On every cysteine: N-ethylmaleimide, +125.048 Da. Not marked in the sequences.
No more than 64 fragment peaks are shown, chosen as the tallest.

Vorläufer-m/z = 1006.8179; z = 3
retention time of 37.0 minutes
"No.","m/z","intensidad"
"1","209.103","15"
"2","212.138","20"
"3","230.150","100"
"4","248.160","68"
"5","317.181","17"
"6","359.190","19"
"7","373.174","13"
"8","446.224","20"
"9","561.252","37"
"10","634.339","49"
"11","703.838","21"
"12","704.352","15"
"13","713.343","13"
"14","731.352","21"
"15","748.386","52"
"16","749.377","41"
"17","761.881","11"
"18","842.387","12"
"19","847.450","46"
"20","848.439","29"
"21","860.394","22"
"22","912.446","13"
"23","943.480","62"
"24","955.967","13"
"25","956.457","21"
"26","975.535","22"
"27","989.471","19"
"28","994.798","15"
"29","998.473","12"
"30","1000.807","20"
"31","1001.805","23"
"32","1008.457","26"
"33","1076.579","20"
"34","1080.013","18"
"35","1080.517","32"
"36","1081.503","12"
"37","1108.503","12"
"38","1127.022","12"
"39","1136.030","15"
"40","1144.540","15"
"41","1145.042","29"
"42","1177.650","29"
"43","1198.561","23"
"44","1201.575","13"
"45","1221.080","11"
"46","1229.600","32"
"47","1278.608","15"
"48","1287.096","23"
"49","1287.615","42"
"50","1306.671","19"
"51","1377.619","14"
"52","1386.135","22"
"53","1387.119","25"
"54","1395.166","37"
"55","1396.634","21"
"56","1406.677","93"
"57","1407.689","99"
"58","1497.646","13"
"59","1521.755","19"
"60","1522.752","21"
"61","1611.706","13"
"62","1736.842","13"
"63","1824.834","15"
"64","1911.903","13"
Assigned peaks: 212.138 [b2-H2O+], 230.150 [b2+], 248.160 [y2+], 317.181 [b3+], 359.190 [y3-H2O+], 446.224 [b4+], 561.252 [b5+], 634.339 [y6+], 704.352 [y13++], 713.343 [b7-H2O+], 731.352 [b7+], 748.386 [y7+], 842.387 [b8-H2O+], 847.450 [y8+], 860.394 [b8+], 912.446 [y18++], 955.967 [y19++], 975.535 [y9+], 989.471 [b9-H2O+], 1000.807 [precursor-H2O+++], 1076.579 [y10+], 1080.013 [y21++], 1080.517 [a10+], 1108.503 [b10+], 1127.022 [b22-H2O++], 1136.030 [b22++], 1144.540 [y22++], 1145.042 [y22++ isotope], 1177.650 [y11+], 1221.080 [y24-NH3++], 1229.600 [y24++], 1278.608 [y25-NH3++], 1287.096 [y25++], 1306.671 [y12+], 1377.619 [b27-NH3++], 1386.135 [b27++], 1395.166 [y27++], 1497.646 [b15+], 1521.755 [y14+], 1522.752 [y14+ isotope], 1611.706 [b16+], 1736.842 [y17+]
Peptide call: TKSEN[Deamidated]GLEFTSSGSANTETTKVNGSLETK
Reliability: 0.98
Lower-ranked matches: none
Formula: C124H204N34O53 | Error: +0.2 ppm | Intensity explained: 62% | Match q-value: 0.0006 | From protein: Non-selective voltage-gated ion channel VDAC1 (Vdac1, Q9Z2L0) | Location: 33-61 | Organism: Rattus norvegicus | Residues the ladder does not order: T1-K2, G6-L7, F9-T10, G13-A15, G24-E27, T28-K29

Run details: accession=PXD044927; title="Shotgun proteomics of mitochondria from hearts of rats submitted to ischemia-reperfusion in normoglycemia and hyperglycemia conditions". The sample was obtained from Rattus norvegicus. Conditions of this sample: material: cardiac mitochondria; treatment: ex vivo ischemia-reperfusion; medium: hyperglycemic Krebs-Henseleit buffer. The protease here was trypsin. Data acquired on Q Exactive HF.